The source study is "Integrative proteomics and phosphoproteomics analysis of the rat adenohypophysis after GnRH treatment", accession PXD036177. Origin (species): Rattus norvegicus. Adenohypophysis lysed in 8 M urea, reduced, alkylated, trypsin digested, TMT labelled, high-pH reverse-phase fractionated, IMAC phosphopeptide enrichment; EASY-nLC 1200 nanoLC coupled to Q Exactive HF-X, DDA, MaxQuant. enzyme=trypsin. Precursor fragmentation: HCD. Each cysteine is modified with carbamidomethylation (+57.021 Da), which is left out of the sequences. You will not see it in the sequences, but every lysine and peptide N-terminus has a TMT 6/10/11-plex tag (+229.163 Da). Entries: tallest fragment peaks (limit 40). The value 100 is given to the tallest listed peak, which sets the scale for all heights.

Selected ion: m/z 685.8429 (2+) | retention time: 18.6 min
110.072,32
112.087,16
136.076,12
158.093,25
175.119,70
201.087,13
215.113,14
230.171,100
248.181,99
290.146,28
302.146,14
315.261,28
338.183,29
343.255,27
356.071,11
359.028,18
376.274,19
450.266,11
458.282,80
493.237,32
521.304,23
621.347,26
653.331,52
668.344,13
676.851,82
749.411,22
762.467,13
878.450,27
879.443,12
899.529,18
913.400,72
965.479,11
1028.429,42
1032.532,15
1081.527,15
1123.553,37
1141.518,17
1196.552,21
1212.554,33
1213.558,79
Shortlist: {"IDYQESSSGR": "99%"}
Molecular formula: C54[13C]4H92N15[15N]O22 | Error: +2.6 ppm | Cleavages seen: 7 of 9 | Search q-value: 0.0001 | Precursor neutral mass: 1369.671 Da | Order not fixed by the main ion series: S7-G9
Assigned peaks:
112.09  imm(R-NH3)
136.08  imm(Y)
158.09  y1-NH3
175.12  y1
215.11  y2-NH3
230.17  tag ion
302.15  y3-NH3
315.26  a1
343.26  b1
458.28  b2
493.24  y5
621.35  b3
749.41  b4
878.45  b5
913.40  y8
965.48  b6
1028.43  y9